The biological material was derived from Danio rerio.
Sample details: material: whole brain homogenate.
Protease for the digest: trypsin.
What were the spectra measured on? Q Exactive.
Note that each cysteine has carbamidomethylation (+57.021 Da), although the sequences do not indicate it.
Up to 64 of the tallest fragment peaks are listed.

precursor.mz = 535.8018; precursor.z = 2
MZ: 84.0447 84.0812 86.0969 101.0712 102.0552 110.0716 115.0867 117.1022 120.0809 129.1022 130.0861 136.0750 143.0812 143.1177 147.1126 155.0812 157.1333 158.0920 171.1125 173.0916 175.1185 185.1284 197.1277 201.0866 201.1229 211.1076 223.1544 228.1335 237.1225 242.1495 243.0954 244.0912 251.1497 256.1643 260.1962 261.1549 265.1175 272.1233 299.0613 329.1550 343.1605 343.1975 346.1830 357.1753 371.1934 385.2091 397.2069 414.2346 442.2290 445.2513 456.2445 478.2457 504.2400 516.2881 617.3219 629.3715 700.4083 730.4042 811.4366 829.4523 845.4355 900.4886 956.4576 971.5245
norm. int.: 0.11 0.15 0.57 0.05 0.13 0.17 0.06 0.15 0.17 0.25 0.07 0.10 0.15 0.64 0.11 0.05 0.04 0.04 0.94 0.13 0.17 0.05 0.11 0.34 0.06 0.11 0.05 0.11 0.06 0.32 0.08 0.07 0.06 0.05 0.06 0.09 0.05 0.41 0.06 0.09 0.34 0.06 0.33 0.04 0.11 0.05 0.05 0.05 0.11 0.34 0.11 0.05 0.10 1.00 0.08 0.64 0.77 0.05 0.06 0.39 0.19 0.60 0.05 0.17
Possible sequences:
* VAAEAIAVGNR | 0.99
Modified residues: none
Monoisotopic mass: 1069.5880 Da
Share of listed intensity explained: 73%
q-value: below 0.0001
Protein match: Tbcb protein (tbcb, Q803K6)
Organism: Danio rerio
Measured neutral mass: 1069.589 Da
Fragment ions:
y(1) 175.1185
y(3) 346.1830
y(4) 445.2513
y(5) 516.2881
y(6) 629.3715
y(7) 700.4083
y(8) 829.4523
y(9) 900.4886
y(10) 971.5245
b(2) 171.1125
b(3) 242.1495
b(4) 371.1934
b(5) 442.2290
y(1)-NH3 158.0920
y(3)-NH3 329.1550
y(8)-H2O 811.4366
a(2) 143.1177
a(4) 343.1975
a(5) 414.2346
internal AA-CO 115.0867
internal AA 143.0812
internal AI-CO 157.1333
internal AE-CO 173.0916
internal AI 185.1284
internal AE 201.0866
internal AIA 256.1643
internal AAE 272.1233
internal AEAI 385.2091
imm E-H2O 84.0447
imm L/I 86.0969
imm E 102.0552
Probable second peptide in the scan: VQDLLNENK/2 at m/z 536.79, with y(1) 147.1126, b(2) 228.1335, y(2) 261.1549, b(3) 343.1605, b(4) 456.2445, y(4) 504.2400, y(5) 617.3219, y(6) 730.4042, y(7) 845.4355